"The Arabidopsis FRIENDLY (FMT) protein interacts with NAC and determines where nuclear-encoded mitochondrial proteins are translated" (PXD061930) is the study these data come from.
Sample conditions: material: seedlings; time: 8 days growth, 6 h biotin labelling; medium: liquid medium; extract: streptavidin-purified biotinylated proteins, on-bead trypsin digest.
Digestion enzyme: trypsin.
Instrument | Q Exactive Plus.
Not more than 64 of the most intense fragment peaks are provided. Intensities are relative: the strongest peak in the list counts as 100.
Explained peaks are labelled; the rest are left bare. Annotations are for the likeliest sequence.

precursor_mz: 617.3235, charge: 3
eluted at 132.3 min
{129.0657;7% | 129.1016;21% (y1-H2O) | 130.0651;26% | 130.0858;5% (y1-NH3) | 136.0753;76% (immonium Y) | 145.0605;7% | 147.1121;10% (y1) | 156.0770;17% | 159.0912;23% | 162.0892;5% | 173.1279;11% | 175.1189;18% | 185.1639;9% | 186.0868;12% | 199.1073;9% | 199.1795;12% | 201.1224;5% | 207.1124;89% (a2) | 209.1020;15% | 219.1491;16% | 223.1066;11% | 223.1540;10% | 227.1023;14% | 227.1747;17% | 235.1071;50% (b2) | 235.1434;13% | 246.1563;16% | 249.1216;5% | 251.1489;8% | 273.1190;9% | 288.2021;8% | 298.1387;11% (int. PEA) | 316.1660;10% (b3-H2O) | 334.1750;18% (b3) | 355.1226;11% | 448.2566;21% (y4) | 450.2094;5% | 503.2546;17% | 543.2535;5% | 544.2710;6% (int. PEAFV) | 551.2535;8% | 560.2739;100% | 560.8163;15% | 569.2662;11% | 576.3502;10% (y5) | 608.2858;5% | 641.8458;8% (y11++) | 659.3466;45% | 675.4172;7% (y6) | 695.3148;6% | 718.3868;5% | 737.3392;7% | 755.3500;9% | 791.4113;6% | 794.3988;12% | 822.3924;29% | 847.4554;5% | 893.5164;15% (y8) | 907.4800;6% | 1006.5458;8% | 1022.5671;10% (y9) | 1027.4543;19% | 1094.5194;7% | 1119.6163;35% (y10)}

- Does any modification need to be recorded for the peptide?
  No, none.

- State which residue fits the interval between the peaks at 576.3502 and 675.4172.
  The gap amounts to 99.0670; the matching residue is valine (V) at residue mass 99.0684.

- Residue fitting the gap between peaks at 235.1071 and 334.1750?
  Subtraction gives 99.0679, which matches the residue mass of valine (V) (99.0684).

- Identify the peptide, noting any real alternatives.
  SFVFSYPEAFVKPFGK
ID confidence: 99%

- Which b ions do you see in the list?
  b2 and b3.

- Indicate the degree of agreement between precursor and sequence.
  The m/z calculates to 617.3223, so the error is +2.0 ppm.